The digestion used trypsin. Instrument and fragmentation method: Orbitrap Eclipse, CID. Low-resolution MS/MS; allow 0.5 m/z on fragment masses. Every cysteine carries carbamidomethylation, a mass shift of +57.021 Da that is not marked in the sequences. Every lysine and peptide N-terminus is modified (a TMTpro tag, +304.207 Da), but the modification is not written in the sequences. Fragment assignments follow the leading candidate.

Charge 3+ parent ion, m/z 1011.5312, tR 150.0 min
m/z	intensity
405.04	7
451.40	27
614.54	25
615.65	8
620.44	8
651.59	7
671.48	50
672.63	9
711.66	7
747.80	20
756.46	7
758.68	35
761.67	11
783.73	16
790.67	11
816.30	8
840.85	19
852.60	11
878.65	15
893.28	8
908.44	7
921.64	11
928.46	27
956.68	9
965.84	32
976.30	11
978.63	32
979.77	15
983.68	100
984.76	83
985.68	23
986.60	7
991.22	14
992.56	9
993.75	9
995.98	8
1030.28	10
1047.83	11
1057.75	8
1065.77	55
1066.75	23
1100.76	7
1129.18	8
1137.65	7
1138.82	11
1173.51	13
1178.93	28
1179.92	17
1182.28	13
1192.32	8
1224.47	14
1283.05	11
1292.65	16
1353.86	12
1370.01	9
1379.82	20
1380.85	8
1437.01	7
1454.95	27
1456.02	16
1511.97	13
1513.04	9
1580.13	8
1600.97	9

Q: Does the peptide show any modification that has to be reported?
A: No, none to report.

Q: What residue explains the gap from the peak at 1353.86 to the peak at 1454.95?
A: A difference of 101.09 is observed; it matches threonine (T), residue mass 101.05.

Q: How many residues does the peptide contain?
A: A total of 23 residues.

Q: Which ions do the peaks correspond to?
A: 451.40 -> y1, 614.54 -> y2, 671.48 -> y3, 758.68 -> y4, 921.64 -> y5, 978.63 -> y6, 1065.77 -> y7, 1178.93 -> y8, 761.67 -> y11^2, 840.85 -> y13^2, 620.44 -> b3, 783.73 -> b4, 983.68 -> b6, 1353.86 -> b10, 1454.95 -> b11, 1511.97 -> b12, 756.46 -> b12^2, 878.65 -> b14^2, 928.46 -> b15^2, 852.60 -> b5-H2O, 965.84 -> b6-H2O, 1437.01 -> b11-H2O, 747.80 -> b12-H2O^2, 1129.18 -> b19-H2O^2, 1047.83 -> b18-H2O^2 or y7-H2O, 1283.05 -> b22-H2O^2 or b9, 615.65 -> y2 13C, 672.63 -> y3 13C, 979.77 -> y6 13C, 1066.75 -> y7 13C, 1179.92 -> y8 13C, 1456.02 -> b11 13C, 1513.04 -> b12 13C

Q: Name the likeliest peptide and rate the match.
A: VSEYSLPSDATGPFVLSGYSGYK 99%

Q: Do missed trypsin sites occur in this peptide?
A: Count: 0.

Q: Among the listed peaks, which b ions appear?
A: b3, b4, b6, b10, b11, b12, b14 and b15.

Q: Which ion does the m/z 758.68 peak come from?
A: m/z 758.68 is y4: the last 4 residues (SGYK), charge 1+.

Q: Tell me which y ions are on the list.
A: y1, y2, y3, y4, y5, y6, y7, y8, y11 and y13.